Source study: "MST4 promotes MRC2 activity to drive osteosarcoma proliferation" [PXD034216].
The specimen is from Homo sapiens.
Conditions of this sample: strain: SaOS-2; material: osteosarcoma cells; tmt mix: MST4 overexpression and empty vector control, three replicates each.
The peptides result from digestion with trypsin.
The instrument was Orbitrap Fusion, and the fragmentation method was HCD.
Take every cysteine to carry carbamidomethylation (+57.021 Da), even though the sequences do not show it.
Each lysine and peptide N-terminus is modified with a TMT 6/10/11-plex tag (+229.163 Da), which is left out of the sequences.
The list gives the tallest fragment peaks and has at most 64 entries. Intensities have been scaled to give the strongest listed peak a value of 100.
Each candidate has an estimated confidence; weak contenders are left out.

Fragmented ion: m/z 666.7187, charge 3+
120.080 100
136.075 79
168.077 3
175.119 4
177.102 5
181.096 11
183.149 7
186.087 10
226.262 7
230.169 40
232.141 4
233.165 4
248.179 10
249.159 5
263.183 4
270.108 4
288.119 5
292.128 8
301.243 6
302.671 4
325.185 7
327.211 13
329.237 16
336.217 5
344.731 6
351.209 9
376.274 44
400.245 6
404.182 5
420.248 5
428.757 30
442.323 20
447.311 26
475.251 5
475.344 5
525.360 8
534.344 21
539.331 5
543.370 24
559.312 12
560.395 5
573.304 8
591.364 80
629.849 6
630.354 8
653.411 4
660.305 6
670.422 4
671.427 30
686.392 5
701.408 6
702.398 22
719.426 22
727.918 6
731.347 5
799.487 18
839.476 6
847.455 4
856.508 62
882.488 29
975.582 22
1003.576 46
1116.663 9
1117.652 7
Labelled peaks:
120.080,imm. F
591.364,y4
136.075,imm. Y
856.508,b6
1003.576,b7
376.274,y1
230.169,intact tag
671.427,b4
882.488,y6
447.311,y2
543.370,b3
975.582,a7
702.398,y5-NH3
719.426,y5
534.344,y3
442.323,b2
799.487,b5
329.237,b1
186.087,internal-QG
1116.663,b8
351.209,y5-H2O(2+)
292.128,internal-YQ
525.360,b3-H2O
301.243,a1
839.476,b6-NH3
701.408,y5-H2O
653.411,b4-H2O
Top candidate: VLTQQGFIYQGSAK [99%]
Molecular formula: C86[13C]8H150N20[15N]2O25 | Calculated monoisotopic mass: 1997.1352 Da | Precursor mass error: -0.4 ppm | Matched intensity: 76% | Backbone bonds with an ion: 13 of 13 | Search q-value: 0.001 | Source protein: Protein-glutamine gamma-glutamyltransferase 2 (TGM2, P21980) | Position in protein: 160-173 | Organism: Homo sapiens | Observed mass: 1997.134 Da